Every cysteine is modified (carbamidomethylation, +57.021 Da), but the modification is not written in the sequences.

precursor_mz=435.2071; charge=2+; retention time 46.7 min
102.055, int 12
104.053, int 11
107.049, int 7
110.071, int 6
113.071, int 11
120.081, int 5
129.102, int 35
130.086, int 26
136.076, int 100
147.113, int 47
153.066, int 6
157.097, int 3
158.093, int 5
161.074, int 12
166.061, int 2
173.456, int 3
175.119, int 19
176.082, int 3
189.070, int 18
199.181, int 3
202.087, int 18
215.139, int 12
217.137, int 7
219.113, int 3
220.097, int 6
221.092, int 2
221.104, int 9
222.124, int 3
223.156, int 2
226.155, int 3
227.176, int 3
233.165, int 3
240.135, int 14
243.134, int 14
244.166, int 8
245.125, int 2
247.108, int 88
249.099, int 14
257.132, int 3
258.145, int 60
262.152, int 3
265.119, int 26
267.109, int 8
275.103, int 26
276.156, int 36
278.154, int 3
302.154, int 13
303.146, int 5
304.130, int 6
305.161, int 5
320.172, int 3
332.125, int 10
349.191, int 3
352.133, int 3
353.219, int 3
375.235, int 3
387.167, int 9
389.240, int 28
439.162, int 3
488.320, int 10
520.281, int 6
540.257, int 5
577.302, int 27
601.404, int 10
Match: EYGMIEK
Confidence: high
Other contenders: n/a
PTMs: none
Chemical formula: C38H60N8O13S
Calculated mass: 868.4001 Da
Explained intensity: 61%
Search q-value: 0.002
Protein's organism: Fusobacterium nucleatum
Neutral mass: 868.400 Da
Order not shown by the fragments: E1-Y2
Peak identities:
102.055, int 12 "a(1)+"
104.053, int 11 "imm(M)"
107.049, int 7 "unknown"
110.071, int 6 "unknown"
113.071, int 11 "unknown"
120.081, int 5 "unknown"
129.102, int 35 "y(1)-H2O+"
130.086, int 26 "y(1)-NH3+"
136.076, int 100 "imm(Y)"
147.113, int 47 "y(1)+"
153.066, int 6 "unknown"
157.097, int 3 "unknown"
158.093, int 5 "unknown"
161.074, int 12 "internal GM-CO"
166.061, int 2 "unknown"
173.456, int 3 "unknown"
175.119, int 19 "unknown"
176.082, int 3 "unknown"
189.070, int 18 "internal GM"
199.181, int 3 "unknown"
202.087, int 18 "unknown"
215.139, int 12 "internal IE-CO"
217.137, int 7 "unknown"
219.113, int 3 "unknown"
220.097, int 6 "unknown"
221.092, int 2 "internal YG"
221.104, int 9 "unknown"
222.124, int 3 "unknown"
223.156, int 2 "unknown"
226.155, int 3 "unknown"
227.176, int 3 "unknown"
233.165, int 3 "unknown"
240.135, int 14 "unknown"
243.134, int 14 "internal IE"
244.166, int 8 "unknown"
245.125, int 2 "unknown"
247.108, int 88 "unknown"
249.099, int 14 "unknown"
257.132, int 3 "unknown"
258.145, int 60 "y(2)-H2O+"
262.152, int 3 "unknown"
265.119, int 26 "a(2)+"
267.109, int 8 "unknown"
275.103, int 26 "b(2)-H2O+"
276.156, int 36 "y(2)+"
278.154, int 3 "unknown"
302.154, int 13 "internal GMI"
303.146, int 5 "unknown"
304.130, int 6 "unknown"
305.161, int 5 "unknown"
320.172, int 3 "unknown"
332.125, int 10 "b(3)-H2O+"
349.191, int 3 "unknown"
352.133, int 3 "internal YGM"
353.219, int 3 "unknown"
375.235, int 3 "unknown"
387.167, int 9 "unknown"
389.240, int 28 "y(3)+"
439.162, int 3 "unknown"
488.320, int 10 "unknown"
520.281, int 6 "y(4)+"
540.257, int 5 "unknown"
577.302, int 27 "y(5)+"
601.404, int 10 "unknown"

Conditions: Source species: Fusobacterium nucleatum subsp. nucleatum ATCC 23726. Experimental condition: strain: ATCC 23726; material: cells; genome: NZ_CP028109.1. The protease here was trypsin. Run on Orbitrap Fusion, fragmented with HCD.